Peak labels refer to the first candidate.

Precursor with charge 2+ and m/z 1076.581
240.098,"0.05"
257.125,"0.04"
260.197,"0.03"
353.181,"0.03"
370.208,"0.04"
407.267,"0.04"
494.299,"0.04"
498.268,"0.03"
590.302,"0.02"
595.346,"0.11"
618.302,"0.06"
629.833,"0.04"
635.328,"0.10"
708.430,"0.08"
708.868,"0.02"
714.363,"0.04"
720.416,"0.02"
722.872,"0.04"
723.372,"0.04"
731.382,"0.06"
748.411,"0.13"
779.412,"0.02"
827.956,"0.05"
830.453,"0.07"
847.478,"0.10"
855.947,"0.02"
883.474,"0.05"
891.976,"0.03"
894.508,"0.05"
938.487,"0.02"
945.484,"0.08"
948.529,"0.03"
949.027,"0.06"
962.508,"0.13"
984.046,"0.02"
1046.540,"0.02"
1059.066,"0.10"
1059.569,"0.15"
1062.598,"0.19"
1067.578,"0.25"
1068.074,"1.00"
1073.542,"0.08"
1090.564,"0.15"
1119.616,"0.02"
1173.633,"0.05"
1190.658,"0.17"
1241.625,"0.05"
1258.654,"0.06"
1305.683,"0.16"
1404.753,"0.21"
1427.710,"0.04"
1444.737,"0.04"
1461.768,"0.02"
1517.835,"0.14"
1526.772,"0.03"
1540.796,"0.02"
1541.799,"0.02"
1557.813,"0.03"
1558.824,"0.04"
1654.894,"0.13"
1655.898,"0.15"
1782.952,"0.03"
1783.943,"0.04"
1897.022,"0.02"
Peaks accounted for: nothing assigned
Possible sequences: no confident match

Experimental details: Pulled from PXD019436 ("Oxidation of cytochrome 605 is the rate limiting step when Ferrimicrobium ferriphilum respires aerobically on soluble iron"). organism=Ferrimicrobium acidiphilum DSM 19497. Experimental condition: strain: DSM 19497; material: cells. Digestion was done with trypsin. MS/MS on Orbitrap Fusion, fragmentation by HCD.